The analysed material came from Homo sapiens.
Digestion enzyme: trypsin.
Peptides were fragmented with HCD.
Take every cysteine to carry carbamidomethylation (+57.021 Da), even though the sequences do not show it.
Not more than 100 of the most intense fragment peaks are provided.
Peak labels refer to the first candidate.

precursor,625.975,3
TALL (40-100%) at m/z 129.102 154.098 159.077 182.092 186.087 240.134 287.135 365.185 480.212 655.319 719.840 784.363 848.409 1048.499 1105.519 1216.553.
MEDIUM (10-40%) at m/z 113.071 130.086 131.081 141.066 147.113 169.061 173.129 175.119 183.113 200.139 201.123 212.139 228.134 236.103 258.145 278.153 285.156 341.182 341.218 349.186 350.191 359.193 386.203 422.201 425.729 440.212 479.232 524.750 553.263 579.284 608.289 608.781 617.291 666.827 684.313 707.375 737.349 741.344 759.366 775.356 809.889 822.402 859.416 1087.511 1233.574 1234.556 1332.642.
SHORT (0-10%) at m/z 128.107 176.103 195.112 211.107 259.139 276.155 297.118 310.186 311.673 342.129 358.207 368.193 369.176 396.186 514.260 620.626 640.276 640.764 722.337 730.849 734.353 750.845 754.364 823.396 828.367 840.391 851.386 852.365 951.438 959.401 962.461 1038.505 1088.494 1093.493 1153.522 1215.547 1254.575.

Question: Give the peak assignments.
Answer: 129.102 y1-18; 130.086 y1-17; 131.081 a2; 141.066 b2-18; 147.113 y1; 159.077 b2; 173.129 int. TV-28; 183.113 int. TV-18; 186.087 int. GQ; 200.139 int. QV-28; 201.123 int. TV; 228.134 int. QV; 240.134 b3-18; 258.145 b3; 278.153 y2; 285.156 int. GQV; 287.135 int. TGQ; 341.182 b4-18; 342.129 int. PED; 359.193 b4; 365.185 y3; 386.203 int. VTGQ; 480.212 y4; 524.750 y9^2; 553.263 y10^2; 579.284 y5; 608.289 y11-18^2; 608.781 y11-17^2; 617.291 y11^2; 666.827 y12^2; 707.375 y6; 722.337 y13-17^2; 730.849 y13^2; 750.845 y14-17^2; 759.366 y14^2; 809.889 y15^2; 822.402 y7; 859.416 y16^2; 951.438 y8; 1048.499 y9; 1087.511 y10-18; 1088.494 y10-17; 1105.519 y10; 1216.553 y11-17; 1233.574 y11; 1332.642 y12

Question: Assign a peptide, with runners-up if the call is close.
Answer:
- GTVTGQVQGPEDKVN[Deamidated]SMK, high, 99%

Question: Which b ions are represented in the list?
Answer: b2, b3 and b4.